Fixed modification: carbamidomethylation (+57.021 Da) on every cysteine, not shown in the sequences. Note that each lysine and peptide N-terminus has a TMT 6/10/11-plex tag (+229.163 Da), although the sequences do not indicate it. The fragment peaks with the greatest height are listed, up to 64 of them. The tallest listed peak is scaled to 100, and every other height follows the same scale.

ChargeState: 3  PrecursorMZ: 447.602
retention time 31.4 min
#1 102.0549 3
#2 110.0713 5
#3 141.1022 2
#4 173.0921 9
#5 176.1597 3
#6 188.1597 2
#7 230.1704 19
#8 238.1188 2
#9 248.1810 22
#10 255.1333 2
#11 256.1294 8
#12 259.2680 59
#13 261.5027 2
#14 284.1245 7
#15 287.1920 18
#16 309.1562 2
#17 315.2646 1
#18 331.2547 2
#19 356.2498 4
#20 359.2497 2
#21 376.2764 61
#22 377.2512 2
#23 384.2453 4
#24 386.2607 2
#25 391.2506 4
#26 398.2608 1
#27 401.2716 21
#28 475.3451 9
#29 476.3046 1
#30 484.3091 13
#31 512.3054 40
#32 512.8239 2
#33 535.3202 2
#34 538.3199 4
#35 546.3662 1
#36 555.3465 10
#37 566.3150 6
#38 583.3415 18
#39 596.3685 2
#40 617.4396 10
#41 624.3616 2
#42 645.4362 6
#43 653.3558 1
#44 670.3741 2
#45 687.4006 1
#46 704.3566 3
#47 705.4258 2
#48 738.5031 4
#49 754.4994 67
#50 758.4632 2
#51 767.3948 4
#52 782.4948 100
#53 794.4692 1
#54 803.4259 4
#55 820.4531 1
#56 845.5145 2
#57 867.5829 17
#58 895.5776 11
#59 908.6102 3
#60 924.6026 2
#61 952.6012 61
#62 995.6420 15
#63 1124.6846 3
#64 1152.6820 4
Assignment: GPQASN(-nh3)VVK (prob. 75%)
Neutral mass: 1339.784 Da
Identified fragments: intact tag at 230.1704, internal-SN(-nh3)V at 284.1245, b1 at 287.1920, a2 at 356.2498, y1-NH3 at 359.2497, y1 at 376.2764, b2 at 384.2453, y2 at 475.3451, a3 at 484.3091, b3 at 512.3054, a4 at 555.3465, b4-NH3 at 566.3150, b4 at 583.3415, b5 at 670.3741, y5 at 758.4632, b6 at 767.3948

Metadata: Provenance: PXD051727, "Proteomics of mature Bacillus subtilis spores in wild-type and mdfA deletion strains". The sample comes from Bacillus subtilis PY79. Conditions of this sample: strain: PY79; material: mature spores; extract: high pH reversed-phase peptide fraction; fraction: 5. Enzymatic digestion was performed using trypsin. The instrument in this experiment was Orbitrap Fusion.